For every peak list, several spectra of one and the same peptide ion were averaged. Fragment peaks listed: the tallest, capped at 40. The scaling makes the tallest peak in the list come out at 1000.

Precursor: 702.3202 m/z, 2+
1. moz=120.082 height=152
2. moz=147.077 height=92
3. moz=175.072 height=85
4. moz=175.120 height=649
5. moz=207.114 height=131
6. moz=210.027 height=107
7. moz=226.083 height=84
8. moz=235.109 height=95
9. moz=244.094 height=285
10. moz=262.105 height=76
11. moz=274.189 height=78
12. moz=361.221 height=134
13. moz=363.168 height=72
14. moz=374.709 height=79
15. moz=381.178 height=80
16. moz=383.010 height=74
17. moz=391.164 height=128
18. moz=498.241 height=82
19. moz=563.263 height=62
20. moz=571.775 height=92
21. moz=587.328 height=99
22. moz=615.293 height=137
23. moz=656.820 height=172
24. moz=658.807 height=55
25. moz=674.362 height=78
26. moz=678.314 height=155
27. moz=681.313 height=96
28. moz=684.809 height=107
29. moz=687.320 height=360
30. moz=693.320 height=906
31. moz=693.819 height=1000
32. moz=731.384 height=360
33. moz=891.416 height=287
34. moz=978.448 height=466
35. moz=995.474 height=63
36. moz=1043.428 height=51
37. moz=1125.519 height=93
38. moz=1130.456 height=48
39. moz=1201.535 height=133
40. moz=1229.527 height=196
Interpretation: SSSFSC[+57.0215]GSSRSVR 99%
Formula: C54H90N20O22S
Monoisotopic mass: 1402.6259 Da
Intensity explained: 83%
Protein match: Keratin, type II cuticular Hb5 (KRT85, P78386)
Residues: 493-505
Explained peaks: 175.120 y1, 274.189 y2, 361.221 y3, 374.709 y7^2+, 995.474 y9, 498.241 y9^2+, 571.775 y10^2+, 615.293 y11^2+, 658.807 y12^2+, 175.072 b2, 262.105 b3, 1043.428 b10, 1130.456 b11, 1229.527 b12, 587.328 y5-NH3, 674.362 y6-NH3, 731.384 y7-NH3, 891.416 y8-NH3, 978.448 y9-NH3, 1125.519 y10-NH3, 563.263 y10-NH3^2+, 244.094 b3-H2O, 391.164 b4-H2O, 147.077 a2, 1201.535 a12, 693.320 prec-H2O^2+, 207.114 internal-SF-CO, 235.109 internal-SF, 120.082 imm. F, 693.819 prec-H2O^2+ 13C

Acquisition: This one is from Homo sapiens. Ion dissociation was performed by HCD.